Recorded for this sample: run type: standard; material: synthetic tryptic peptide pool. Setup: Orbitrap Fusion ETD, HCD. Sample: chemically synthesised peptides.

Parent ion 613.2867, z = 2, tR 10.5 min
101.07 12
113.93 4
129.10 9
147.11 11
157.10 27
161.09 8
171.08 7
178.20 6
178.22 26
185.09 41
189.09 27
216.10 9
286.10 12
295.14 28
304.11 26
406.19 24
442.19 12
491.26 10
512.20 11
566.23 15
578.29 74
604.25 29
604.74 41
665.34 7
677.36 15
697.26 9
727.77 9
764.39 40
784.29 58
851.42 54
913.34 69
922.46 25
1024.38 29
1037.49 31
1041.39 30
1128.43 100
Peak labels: [(491.26, "y4"), (578.29, "y5 +S"), (677.36, "y6 +V"), (764.39, "y7 +S"), (851.42, "y8 +S"), (922.46, "y9 +A"), (1037.49, "y10 +D"), (189.09, "b2 +TS"), (304.11, "b3 +D"), (171.08, "b2-H2O"), (286.10, "b3-H2O"), (161.09, "a2"), (101.07, "Imm-Q")]
Best match: TSDASSVSTSQR [99%]
Formula: C46H80N16O23
Calculated monoisotopic mass: 1224.5582 Da
Precursor mass error: +0.5 ppm
Explained intensity: 36%
Backbone bonds with an ion: 7 of 11
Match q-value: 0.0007
Precursor neutral mass: 1224.559 Da
Peptide ends: one end was not made by the enzyme